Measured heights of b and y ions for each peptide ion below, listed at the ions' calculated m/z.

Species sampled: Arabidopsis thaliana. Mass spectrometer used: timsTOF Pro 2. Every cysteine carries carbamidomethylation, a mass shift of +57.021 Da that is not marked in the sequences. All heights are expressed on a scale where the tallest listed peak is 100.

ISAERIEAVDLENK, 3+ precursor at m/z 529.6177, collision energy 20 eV
261.156,61.5 "y_2" | 485.272,74.1 "b_9 2+" | 618.309,60.9 "y_5" | 658.346,88.5 "y_11 2+" |
670.388,68.9 "b_6" | 693.865,100.0 "y_12 2+" | 717.378,41.9 "y_6" | 737.381,78.8 "y_13 2+" |
870.468,42.5 "b_8" | 1084.563,13.8 "b_10"

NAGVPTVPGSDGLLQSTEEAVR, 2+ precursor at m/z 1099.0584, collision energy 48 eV
243.109,69.3 "b_3" | 342.177,80.4 "b_4" | 474.267,57.5 "y_4" | 639.346,100.0 "b_7" |
919.448,35.9 "y_8" | 1145.616,38.6 "y_10" | 1202.638,53.6 "y_11" | 1278.669,26.1 "b_14" |
1558.771,50.3 "y_15"

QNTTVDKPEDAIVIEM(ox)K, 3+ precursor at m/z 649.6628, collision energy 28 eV
294.148,86.7 "y_2" | 445.204,81.5 "b_4" | 536.275,62.9 "y_4" | 635.343,89.6 "y_5" |
644.844,47.4 "y_11 2+" | 656.823,62.9 "b_12 2+" | 702.358,89.6 "y_12 2+" | 748.427,8.1 "y_6" |
751.892,96.3 "y_13 2+" | 787.394,86.7 "b_7" | 852.940,98.5 "y_15 2+" | 909.961,100.0 "y_16 2+" |
934.491,31.9 "y_8" | 1063.534,54.8 "y_9" | 1199.554,83.7 "b_11"